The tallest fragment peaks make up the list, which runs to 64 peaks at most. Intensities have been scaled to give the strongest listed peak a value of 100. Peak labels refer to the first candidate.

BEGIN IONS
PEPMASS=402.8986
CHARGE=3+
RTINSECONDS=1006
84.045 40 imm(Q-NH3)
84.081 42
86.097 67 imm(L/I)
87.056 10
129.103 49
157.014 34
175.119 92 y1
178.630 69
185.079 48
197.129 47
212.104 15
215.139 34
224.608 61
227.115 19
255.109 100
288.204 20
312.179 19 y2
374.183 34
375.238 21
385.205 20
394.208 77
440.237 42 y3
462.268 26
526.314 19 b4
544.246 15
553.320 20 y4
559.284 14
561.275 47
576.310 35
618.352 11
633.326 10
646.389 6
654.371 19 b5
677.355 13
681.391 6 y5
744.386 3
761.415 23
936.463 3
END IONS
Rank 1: LRQQQLQHR 50% or LRQQQIQHR 50%
Precursor neutral mass: 1205.674 Da

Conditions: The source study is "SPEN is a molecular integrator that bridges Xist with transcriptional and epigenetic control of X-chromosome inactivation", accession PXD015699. Organism(s): Mus musculus. Conditions of this sample: material: nuclear extract; extract: GFP-trap immunoprecipitate. Protease for the digest: trypsin. Fragment spectra were generated by HCD and measured on Q Exactive HF-X.